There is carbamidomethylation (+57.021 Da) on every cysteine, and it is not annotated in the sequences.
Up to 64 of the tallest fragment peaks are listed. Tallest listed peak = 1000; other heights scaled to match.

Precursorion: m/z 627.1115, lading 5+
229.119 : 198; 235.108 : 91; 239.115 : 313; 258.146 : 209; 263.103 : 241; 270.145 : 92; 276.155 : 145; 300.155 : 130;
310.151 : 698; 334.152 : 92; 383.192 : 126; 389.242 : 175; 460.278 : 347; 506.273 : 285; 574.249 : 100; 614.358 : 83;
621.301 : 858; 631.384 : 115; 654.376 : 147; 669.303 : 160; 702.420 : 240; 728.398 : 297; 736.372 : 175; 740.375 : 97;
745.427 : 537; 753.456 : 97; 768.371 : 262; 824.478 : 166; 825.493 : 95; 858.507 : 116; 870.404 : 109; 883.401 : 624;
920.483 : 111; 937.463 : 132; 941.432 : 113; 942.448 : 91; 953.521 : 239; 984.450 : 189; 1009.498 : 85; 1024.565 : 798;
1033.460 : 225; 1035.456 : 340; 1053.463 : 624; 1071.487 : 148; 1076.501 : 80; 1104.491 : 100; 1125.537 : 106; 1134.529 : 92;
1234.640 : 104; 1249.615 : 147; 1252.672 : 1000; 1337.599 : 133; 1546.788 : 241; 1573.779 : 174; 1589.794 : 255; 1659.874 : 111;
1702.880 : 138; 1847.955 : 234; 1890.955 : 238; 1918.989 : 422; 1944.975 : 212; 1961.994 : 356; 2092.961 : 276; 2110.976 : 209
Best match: THAPVDFDTSVASTITSHDAGYINK(carb)ALEK (0.90)
Mods: carbamylation on K25
Calculated mass: 3130.5207 Da
Precursor mass error: +0.1 ppm
Bond coverage: 19 of 28
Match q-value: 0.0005
Residues the ladder does not order: T1-H2, P4-V5, S13-T14, T16-G21, E28-K29
Ion assignments: {"int(DF-CO)": 235.108, "b2": 239.115, "y2-H2O": 258.146, "int(DF)": 263.103, "y2": 276.155, "b3": 310.151, "int(APVD)": 383.192, "y3": 389.242, "y4": 460.278, "b5": 506.273, "int(PVDFD)": 574.249, "y5-NH3": 614.358, "b6": 621.301, "y5": 631.384, "y6-NH3": 728.398, "y13-NH3^2": 736.372, "a7": 740.375, "y6": 745.427, "b7": 768.371, "y7": 858.507, "b8": 883.401, "y17-NH3^2": 937.463, "b9": 984.450, "b10-H2O": 1053.463, "b10": 1071.487, "y14": 1589.794, "y15": 1702.880, "y17": 1890.955, "y18-NH3": 1944.975, "y18": 1961.994, "b21-H2O": 2092.961, "b21": 2110.976}

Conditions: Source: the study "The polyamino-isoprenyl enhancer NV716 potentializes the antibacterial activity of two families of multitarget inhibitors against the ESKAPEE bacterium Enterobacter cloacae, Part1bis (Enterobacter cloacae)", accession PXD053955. The sample derives from Enterobacter cloacae. Recorded for this sample: strain: ATCC 23355; material: cell lysate; extract: streptavidin enrichment of click-labelled proteins. Enzyme used for proteolysis: trypsin. The mass spectrometer used for acquisition was Q Exactive Plus. Peaks come from MaxQuant's processed lists, in which most multiply charged fragments are given as 1+.